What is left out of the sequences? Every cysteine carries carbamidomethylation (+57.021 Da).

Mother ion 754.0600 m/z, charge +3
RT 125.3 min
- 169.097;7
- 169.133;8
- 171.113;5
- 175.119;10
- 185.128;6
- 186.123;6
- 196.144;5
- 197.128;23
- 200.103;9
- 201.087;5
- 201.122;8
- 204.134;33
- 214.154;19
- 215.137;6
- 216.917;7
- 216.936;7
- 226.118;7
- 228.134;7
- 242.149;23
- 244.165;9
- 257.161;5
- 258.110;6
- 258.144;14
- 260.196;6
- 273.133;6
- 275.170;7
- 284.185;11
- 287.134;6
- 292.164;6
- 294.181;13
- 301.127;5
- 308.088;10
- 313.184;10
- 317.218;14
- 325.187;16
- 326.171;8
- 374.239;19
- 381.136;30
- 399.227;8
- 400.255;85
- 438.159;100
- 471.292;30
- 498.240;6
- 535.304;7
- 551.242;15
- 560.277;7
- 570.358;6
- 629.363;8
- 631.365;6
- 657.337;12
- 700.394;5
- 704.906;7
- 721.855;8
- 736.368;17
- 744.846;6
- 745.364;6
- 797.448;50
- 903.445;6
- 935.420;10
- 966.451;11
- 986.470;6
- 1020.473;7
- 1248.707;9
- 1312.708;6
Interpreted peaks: 797.448 y_8 | 471.292 y_4 | 242.149 b_2 | 214.154 a_2 | 374.239 y_3 | 325.187 b_3-H2O | 258.144 y_2-NH3 | 399.227 y_8++ | 326.171 b_3-NH3 | 629.363 y_6 | 275.170 y_2 | 287.134 int(TGQ) | 1312.708 y_13 | 257.161 y_2-H2O | 700.394 y_7
Match: QLTGQEYKPGM(+15.99)TLPASAPVQK [high, 90%]
Molecular formula: C99H162N26O32S
Theoretical neutral mass: 2259.1569 Da
Precursor mass error: +0.6 ppm
Explained intensity: 26%
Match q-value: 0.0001
From protein: Bifunctional glutamate/proline--tRNA ligase (eprs1, A0A8M3ARK1)
Position in protein: 802-822
Measured neutral mass: 2259.158 Da
Order taken from the database: Q1-L2, T3-K8, P9-L13, S16-A17, Q20-K21

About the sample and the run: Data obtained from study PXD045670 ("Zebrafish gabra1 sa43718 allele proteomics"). The sample derives from Danio rerio. Experimental condition: material: whole brain homogenate. The proteins underwent trypsin digestion. The measurements were made on Q Exactive.